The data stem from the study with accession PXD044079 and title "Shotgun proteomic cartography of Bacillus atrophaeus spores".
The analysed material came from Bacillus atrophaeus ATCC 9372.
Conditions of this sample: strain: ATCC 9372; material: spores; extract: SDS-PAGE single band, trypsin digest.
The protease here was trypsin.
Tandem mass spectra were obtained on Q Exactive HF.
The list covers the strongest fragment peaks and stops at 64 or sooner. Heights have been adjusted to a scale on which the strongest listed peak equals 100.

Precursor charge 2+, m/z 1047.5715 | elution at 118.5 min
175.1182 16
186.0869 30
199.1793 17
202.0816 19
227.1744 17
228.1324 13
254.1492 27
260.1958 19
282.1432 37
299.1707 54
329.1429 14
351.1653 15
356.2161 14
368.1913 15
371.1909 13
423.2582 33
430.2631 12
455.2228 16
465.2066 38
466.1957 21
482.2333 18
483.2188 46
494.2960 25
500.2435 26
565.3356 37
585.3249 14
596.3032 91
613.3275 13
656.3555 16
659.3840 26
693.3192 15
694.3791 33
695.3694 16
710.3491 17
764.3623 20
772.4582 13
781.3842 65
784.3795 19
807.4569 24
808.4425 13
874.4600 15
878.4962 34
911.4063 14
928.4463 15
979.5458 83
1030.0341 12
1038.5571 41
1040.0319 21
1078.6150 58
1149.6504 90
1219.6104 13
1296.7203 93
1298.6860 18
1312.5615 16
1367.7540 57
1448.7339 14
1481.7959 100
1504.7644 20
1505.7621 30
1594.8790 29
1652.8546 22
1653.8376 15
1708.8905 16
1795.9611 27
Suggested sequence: QGISNLNAFAVTAIEAAYLK (0.90)
Elemental formula: C95H152N24O29
Monoisotopic mass: 2093.1157 Da
Bond coverage: 16 of 19
Organism: Bacillus atrophaeus
Residues whose order the peaks leave open: Q1-G2, S4-N5, L19-K20
Labelled peaks:
- 186.0869: b2
- 202.0816: internal SN
- 228.1324: internal NL
- 260.1958: y2
- 282.1432: b3-NH3
- 299.1707: b3
- 368.1913: b4-H2O
- 423.2582: y3
- 482.2333: b5-H2O
- 483.2188: b5-NH3
- 494.2960: y4
- 500.2435: b5
- 565.3356: y5
- 596.3032: b6-NH3
- 613.3275: b6
- 694.3791: y6
- 710.3491: b7-NH3
- 781.3842: b8-NH3
- 807.4569: y7
- 878.4962: y8
- 928.4463: b9-NH3
- 979.5458: y9
- 1038.5571: precursor-H2O++
- 1078.6150: y10
- 1149.6504: y11
- 1296.7203: y12
- 1367.7540: y13
- 1481.7959: y14
- 1594.8790: y15
- 1653.8376: b17-H2O
- 1795.9611: y17